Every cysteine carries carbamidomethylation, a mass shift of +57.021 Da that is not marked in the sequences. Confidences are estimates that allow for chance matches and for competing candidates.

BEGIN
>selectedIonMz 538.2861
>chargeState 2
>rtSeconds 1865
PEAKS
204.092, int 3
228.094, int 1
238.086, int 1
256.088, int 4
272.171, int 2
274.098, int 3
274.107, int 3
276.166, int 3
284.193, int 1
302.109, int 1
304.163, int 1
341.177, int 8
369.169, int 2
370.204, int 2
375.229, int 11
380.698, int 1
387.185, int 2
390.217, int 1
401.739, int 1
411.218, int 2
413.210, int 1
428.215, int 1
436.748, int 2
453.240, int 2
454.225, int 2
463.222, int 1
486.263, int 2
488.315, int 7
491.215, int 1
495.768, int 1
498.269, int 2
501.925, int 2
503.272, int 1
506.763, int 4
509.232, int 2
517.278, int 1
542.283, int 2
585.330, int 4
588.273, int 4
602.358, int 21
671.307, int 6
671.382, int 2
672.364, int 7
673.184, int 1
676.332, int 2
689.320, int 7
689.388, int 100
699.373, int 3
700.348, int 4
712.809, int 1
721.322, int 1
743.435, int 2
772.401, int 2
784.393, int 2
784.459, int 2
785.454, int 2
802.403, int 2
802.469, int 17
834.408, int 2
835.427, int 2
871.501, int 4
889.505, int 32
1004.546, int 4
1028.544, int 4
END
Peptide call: ADSLSNLVTR (confident, 99%)
Explained intensity: 70%
Protein's organism: Mus musculus
Neutral mass: 1074.558 Da
Residues the ladder does not order: T9-R10
Identified fragments: y6 (689.388); y8 (889.505); y5 (602.358); y7 (802.469); y3 (375.229); y6-NH3 (672.364); y4 (488.315); y9 (1004.546); y5-NH3 (585.330); y8-H2O (871.501); b3-H2O (256.088); y2 (276.166); b3 (274.107); y8-NH3 2+ (436.748); y6-H2O (671.382); b4 (387.185); b4-H2O (369.169); y7-NH3 (785.454); y7-H2O (784.459); y7 2+ (401.739)

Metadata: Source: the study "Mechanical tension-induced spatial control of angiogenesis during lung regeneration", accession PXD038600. The biological material was derived from Mus musculus. Sample details: strain: C57BL/6; material: lung; extract: extracellular matrix. The digestion used trypsin. Instrument | Q Exactive HF.